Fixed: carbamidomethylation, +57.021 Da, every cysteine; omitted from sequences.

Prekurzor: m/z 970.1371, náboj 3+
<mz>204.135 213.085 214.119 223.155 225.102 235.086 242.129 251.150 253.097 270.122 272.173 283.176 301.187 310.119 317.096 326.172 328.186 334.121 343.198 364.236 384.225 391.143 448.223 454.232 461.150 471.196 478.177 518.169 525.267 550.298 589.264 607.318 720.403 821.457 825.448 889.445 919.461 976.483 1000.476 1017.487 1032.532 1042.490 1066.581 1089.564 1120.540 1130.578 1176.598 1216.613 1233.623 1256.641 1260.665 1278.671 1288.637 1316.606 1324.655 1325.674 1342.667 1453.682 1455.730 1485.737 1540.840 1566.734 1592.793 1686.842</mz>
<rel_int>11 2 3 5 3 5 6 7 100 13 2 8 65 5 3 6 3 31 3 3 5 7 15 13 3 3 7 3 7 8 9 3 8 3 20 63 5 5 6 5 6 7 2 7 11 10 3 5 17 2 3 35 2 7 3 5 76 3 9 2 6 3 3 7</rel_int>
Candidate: WM[+15.9949]GSGPNTGLGELHIPDLQPGSSIM[+15.9949]PGK
Certainty: highly likely
Theoretical neutral mass: 2907.3895 Da
Share of listed intensity explained: 61%
Bonds covered: 10 of 27
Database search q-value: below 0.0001
Observed mass: 2907.389 Da
What each peak is:
204.14 y2+
213.09 internal PD
223.16 internal LH-CO
251.15 internal LH
270.12 b2-CH4SO+
283.18 y3-H2O+
301.19 y3+
326.17 internal IPD
334.12 b2+
364.24 internal LHI
384.23 y4-CH4SO+
391.14 b3+
448.22 y4+
454.23 internal PDLQ
471.20 b5-CH4SO+
478.18 b4+
589.26 internal PGSSIM[+15.9949]
825.45 y9-CH4SO+
889.45 y9+
1000.48 y10-NH3+
1130.58 y11+
1278.67 y13-CH4SO+
1316.61 b13+
1324.66 y13-H2O+
1342.67 y13+
1566.73 b15+
1592.79 y15+

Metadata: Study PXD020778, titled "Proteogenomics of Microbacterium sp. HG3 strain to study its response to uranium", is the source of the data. Source organism: Microbacterium sp. Sample details: strain: HG3. Cleaved with trypsin. Analysis was carried out on Q Exactive HF.